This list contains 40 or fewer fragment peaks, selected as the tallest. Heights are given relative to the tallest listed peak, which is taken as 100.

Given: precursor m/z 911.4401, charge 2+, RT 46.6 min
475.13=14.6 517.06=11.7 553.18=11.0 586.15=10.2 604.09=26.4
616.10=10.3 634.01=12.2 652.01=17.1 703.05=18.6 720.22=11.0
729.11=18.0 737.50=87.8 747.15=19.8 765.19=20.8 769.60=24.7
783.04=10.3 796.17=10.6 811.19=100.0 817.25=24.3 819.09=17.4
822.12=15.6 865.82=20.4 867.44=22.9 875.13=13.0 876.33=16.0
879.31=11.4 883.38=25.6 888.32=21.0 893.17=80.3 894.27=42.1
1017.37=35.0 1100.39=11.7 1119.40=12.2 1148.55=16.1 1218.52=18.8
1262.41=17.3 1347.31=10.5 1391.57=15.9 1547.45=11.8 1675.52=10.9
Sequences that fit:
#1 ALVM(ox)ENMEANVETVQK: 99%
Modified residues: oxidation on M4
Molecular formula: C75H128N20O28S2
Theoretical neutral mass: 1820.8648 Da
Backbone bonds with an ion: 13 of 15
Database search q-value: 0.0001
Stretches of unproven order: A1-L2, T13-V14
Fragment assignments: 475.13 is y4 | 586.15 is y5-H2O | 604.09 is y5 | 703.05 is y6 | 769.60 is y13 2+ | 817.25 is y7 | 819.09 is y14 2+ | 888.32 is y8 | 1017.37 is y9 | 1119.40 is b10 | 1148.55 is y10 | 1218.52 is b11 | 1262.41 is y11 | 1347.31 is b12 | 1391.57 is y12 | 1547.45 is b14 | 1675.52 is b15

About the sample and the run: Protein cleavage by trypsin. Fragmentation: CID; instrument: Orbitrap Fusion Lumos. Fragments were measured at unit resolution, so match them within 0.5 m/z.